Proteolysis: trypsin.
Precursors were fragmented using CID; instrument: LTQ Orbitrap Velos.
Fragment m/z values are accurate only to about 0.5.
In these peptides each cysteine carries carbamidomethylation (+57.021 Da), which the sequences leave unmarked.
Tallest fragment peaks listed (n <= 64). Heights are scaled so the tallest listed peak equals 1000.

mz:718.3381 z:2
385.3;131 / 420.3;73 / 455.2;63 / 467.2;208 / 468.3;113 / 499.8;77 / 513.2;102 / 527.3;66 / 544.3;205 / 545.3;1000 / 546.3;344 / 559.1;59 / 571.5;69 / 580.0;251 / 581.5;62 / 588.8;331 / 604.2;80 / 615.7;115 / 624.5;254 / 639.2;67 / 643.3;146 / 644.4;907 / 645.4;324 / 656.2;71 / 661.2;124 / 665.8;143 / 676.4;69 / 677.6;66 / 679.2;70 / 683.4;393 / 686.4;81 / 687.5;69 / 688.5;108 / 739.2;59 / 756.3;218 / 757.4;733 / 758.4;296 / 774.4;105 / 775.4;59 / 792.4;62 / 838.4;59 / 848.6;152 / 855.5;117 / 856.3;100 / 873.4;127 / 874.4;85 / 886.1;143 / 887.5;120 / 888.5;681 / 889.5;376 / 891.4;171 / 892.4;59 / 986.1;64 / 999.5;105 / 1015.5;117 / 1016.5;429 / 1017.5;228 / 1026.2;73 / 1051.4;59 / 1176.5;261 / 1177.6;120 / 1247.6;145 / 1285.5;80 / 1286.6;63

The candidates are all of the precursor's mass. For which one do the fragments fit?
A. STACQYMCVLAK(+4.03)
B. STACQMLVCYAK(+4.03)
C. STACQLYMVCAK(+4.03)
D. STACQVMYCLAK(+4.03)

STACQMLVCYAK(+4.03) (B). Totals of matched b and y ions: 8 for A, 16 for B, 10 for C and 8 for D.

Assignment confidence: 99%
Labelled peaks: 385.3 -> y(3) | 420.3 -> b(4) | 527.3 -> y(4)-H2O | 545.3 -> y(4) | 546.3 -> y(4) M+1 | 588.8 -> y(9)++ | 624.5 -> y(10)++ | 644.4 -> y(5) | 645.4 -> y(5) M+1 | 661.2 -> b(6)-H2O | 679.2 -> b(6) | 757.4 -> y(6) | 758.4 -> y(6) M+1 | 774.4 -> b(7)-H2O | 792.4 -> b(7) | 873.4 -> b(8)-H2O | 888.5 -> y(7) | 889.5 -> y(7) M+1 | 891.4 -> b(8) | 892.4 -> b(8) M+1 | 999.5 -> y(8)-NH3 | 1016.5 -> y(8) | 1017.5 -> y(8) M+1 | 1051.4 -> b(9) | 1176.5 -> y(9) | 1177.6 -> y(9) M+1 | 1247.6 -> y(10) | 1285.5 -> b(11) | 1286.6 -> b(11) M+1